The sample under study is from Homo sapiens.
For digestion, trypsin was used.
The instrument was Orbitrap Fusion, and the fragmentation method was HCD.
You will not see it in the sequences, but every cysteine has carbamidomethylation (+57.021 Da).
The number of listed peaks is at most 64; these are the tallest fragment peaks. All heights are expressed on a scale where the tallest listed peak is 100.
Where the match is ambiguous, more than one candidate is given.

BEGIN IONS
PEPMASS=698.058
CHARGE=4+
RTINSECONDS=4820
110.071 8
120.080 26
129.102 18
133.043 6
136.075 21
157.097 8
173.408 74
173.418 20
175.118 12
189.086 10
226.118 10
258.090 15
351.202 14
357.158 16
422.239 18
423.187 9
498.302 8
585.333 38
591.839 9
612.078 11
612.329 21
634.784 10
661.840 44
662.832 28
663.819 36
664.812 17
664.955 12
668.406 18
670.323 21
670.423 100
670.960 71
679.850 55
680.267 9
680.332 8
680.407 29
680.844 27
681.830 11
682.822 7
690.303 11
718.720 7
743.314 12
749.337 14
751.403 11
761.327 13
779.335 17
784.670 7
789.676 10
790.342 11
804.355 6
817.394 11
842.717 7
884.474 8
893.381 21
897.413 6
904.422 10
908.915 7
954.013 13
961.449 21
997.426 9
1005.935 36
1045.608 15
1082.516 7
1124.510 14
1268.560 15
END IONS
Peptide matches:
* TSFSPCVPQCQTQGSYGSFTEQHR: near certain, 99%
Formula: C117H173N35O41S2 | Intensity explained: 37% | Bond coverage: 13 of 23 | Neutral mass: 2788.203 Da
Peak assignments: Imm-H = 110.071 | Imm-F = 120.080 | Imm-C(cam) = 133.043 | Imm-Y = 136.075 | y1 = 175.118 | b2 = 189.086 | int(PCV) = 357.158 | b4 = 423.187 | y11(2+) = 634.784 | y5 = 670.323 | y17(3+) = 670.960 | b6 = 680.267 | y12-NH3(2+) = 690.303 | int(PQCQTQ) = 743.314 | y13(2+) = 749.337 | b7-H2O = 761.327 | b7 = 779.335 | y20(3+) = 789.676 | y14-H2O(2+) = 804.355 | y6 = 817.394 | y15(2+) = 893.381 | y7 = 904.422 | y8 = 961.449 | y17-NH3(2+) = 997.426 | y17(2+) = 1005.935 | y9 = 1124.510 | y11 = 1268.560